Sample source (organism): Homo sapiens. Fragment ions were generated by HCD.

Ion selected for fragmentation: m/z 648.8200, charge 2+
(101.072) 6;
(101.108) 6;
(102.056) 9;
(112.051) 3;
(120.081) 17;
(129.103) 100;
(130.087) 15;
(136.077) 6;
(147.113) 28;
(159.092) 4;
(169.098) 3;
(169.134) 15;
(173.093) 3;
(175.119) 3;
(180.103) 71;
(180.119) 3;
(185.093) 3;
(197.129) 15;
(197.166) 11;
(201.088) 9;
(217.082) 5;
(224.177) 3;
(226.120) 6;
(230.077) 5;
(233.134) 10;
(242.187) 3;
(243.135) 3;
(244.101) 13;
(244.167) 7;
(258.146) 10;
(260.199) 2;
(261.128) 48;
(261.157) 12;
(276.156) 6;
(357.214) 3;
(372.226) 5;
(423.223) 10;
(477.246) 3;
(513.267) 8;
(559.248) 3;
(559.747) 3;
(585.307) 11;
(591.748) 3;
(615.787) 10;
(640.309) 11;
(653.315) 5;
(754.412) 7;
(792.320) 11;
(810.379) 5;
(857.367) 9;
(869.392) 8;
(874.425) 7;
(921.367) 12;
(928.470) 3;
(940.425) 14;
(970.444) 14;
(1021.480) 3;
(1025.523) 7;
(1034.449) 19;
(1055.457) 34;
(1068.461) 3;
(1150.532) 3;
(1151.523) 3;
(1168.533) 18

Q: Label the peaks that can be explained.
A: [(147.113, "y1"), (276.156, "y2"), (423.223, "y3"), (653.315, "y5"), (869.392, "y7"), (940.425, "y8"), (1055.457, "y9"), (1168.533, "y10"), (242.187, "b2"), (357.214, "b3"), (258.146, "b5²⁺"), (874.425, "b8"), (1021.480, "b9"), (1150.532, "b10"), (129.103, "y1-H2O"), (130.087, "y1-NH3"), (1151.523, "y10-NH3"), (224.177, "b2-H2O"), (101.108, "a1"), (640.309, "p-NH3²⁺"), (102.056, "imm E"), (120.081, "imm F")]

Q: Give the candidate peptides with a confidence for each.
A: KIDASQ[+0.9840]TEFEK (99%)

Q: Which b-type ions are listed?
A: b2, b3, b5, b8, b9 and b10.